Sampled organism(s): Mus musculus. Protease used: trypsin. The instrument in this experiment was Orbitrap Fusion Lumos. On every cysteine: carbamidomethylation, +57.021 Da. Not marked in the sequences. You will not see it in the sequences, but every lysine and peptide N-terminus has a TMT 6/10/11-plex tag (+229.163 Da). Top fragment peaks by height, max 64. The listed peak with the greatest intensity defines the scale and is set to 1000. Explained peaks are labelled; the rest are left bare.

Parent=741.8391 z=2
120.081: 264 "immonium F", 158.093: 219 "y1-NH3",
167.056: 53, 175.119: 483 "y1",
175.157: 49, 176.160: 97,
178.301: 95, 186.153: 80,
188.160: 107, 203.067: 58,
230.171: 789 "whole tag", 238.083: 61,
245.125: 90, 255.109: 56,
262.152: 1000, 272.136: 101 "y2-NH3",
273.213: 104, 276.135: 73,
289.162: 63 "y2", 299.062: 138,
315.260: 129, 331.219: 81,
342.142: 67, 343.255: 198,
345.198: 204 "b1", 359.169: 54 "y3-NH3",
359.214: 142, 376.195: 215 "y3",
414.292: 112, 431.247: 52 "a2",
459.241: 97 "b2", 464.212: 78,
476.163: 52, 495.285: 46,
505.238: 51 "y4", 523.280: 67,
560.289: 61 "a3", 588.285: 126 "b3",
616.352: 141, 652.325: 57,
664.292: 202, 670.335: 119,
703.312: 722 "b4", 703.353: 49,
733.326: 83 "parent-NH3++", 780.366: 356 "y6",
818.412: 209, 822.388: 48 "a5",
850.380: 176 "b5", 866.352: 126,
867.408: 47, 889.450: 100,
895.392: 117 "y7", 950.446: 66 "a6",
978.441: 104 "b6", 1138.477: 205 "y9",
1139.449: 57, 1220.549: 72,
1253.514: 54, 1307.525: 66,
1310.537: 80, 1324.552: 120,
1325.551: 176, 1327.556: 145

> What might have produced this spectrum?
DNEDFQESNR
ID confidence: 99%
Alternative assignments: none
Probably co-isolated: LASDSDAESDSR, 2+, precursor 741.35. Ions: y2 262.152, b2 414.292, y4 464.212, b4 616.352, y6 664.292, b6 818.412, y8 866.352, b7 889.450, y11 1139.449, b10 1220.549